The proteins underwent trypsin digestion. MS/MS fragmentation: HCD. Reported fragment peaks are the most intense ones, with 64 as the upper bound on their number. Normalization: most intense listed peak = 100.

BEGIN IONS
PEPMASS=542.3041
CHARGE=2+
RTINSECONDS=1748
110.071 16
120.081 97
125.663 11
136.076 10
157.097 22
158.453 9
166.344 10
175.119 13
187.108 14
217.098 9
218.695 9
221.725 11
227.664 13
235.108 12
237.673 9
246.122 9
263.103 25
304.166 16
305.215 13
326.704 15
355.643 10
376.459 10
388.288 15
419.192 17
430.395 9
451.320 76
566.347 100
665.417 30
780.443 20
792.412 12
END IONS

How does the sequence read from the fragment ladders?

Charge 2+ and m/z 542.3041 put the neutral mass of the precursor at 1082.594 Da.

Series: y; read from: C-terminus; start: water plus a proton (19.018):
y1 451.320: +432.302 = K(+304.21)
y2 566.347: +115.027 = D
y3 665.417: +99.070 = V
y4 780.443: +115.026 = D
What remains between the final y ion and the whole peptide (MH+)? 303.16 = a gap (could be F + R, in either order)

For the b series, read from the N-terminus and start from a proton (1.007):
b? 157.097: +156.090 = a gap (could be R, or G + V, in either order)
b? 304.166: +147.069 = F
b? 419.192: +115.026 = D
From the last b ion to the whole peptide (MH+, less water): 646.40 = residues left unassigned

These steps get as far as [156.090 Da]FDVDK(+304.21), leaving the gaps open.

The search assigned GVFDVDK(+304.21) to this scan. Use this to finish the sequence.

156.090 = GV (calculated 156.090)
Calculated mass 1082.593 Da; observed 1082.594 Da.

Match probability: 98%
Identified fragments: 451.320 (y1); 566.347 (y2); 665.417 (y3); 780.443 (y4); 157.097 (b2); 304.166 (b3); 419.192 (b4); 235.108 (internal FD-CO); 263.103 (internal FD); 120.081 (imm F); 305.215 (tag ion)